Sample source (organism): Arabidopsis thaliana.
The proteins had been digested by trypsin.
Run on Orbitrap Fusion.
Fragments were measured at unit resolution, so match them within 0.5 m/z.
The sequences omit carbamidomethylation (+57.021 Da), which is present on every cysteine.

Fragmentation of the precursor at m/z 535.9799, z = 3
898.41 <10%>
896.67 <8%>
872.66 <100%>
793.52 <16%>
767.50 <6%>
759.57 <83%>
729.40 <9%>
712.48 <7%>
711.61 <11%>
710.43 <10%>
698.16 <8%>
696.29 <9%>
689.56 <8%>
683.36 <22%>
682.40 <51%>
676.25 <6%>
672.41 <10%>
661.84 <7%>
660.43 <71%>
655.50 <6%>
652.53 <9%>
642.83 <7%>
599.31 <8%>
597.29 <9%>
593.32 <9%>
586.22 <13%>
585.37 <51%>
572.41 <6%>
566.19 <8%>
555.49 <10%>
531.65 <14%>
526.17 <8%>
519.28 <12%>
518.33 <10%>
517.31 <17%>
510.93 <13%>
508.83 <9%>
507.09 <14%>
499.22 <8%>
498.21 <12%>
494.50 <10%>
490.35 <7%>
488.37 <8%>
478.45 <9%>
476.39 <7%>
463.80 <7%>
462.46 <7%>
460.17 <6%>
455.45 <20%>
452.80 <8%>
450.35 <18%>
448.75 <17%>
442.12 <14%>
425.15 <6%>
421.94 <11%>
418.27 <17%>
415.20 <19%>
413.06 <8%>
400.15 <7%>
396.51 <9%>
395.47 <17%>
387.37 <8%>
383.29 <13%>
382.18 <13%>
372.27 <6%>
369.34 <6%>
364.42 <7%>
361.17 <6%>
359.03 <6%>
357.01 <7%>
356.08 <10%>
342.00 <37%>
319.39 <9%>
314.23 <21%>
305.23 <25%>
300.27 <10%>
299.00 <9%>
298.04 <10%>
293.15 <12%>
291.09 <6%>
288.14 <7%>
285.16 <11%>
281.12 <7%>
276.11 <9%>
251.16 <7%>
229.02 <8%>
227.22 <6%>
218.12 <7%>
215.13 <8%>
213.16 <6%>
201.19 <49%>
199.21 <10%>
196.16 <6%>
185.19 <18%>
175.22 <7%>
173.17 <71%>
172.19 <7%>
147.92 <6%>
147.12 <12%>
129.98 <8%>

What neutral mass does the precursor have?
1604.918 Da. Working: subtract the proton mass 1.00728 from the m/z, then multiply by 3.

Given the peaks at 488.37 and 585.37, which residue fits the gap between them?
The step is 97.00; proline (P) has residue mass 97.05 and matches it.

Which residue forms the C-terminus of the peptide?
The residue is arginine (R).

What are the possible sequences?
{"VPSLAELTLPPAELR": "99%"}

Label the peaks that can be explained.
  682.40 y6
  585.37 y5
  342.00 y6++
  683.36 y6 isotope
  450.35 b5-H2O
  448.75 y8++
  586.22 y5 isotope
  710.43 b7
  597.29 b6
  488.37 y4
  288.14 y2
  661.84 y12++
  175.22 y1

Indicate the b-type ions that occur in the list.
b6 and b7.

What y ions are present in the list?
y1, y2, y4, y5, y6, y8 and y12.

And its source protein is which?
CRM-domain containing factor CFM2, chloroplastic (CFM2, Q8L7C2), residues 158 to 172; it is shared, with other genes numbering 1.

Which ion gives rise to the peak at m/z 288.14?
m/z 288.14 is due to y2, that is, the last 2 residues (LR), charge 1+.